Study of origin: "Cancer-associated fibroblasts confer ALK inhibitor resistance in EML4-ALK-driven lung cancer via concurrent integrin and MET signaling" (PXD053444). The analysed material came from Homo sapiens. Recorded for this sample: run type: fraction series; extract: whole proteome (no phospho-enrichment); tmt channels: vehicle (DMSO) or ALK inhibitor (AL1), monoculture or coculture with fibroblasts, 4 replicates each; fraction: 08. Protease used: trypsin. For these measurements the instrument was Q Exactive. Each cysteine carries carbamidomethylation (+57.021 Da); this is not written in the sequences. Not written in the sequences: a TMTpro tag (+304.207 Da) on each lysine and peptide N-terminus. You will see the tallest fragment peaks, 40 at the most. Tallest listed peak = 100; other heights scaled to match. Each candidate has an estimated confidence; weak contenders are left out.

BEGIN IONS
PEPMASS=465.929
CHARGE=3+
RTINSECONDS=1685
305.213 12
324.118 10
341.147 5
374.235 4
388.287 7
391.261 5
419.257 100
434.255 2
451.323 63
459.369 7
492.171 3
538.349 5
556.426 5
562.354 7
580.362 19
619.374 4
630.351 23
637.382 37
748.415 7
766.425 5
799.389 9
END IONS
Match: NPNEGEK (prob. 0.99)
Modifications: only the fixed ones; Theoretical neutral mass: 1394.7651 Da; Bond coverage: 5 of 6; Species: Homo sapiens; Order taken from the database: P2-N3
Labelled peaks:
451.323 → y1
580.362 → y2
637.382 → y3
766.425 → y4
419.257 → b1
630.351 → b3
562.354 → y2-H2O
619.374 → y3-H2O
748.415 → y4-H2O
799.389 → b5-NH3
391.261 → a1
341.147 → internal-PNE
305.213 → tag ion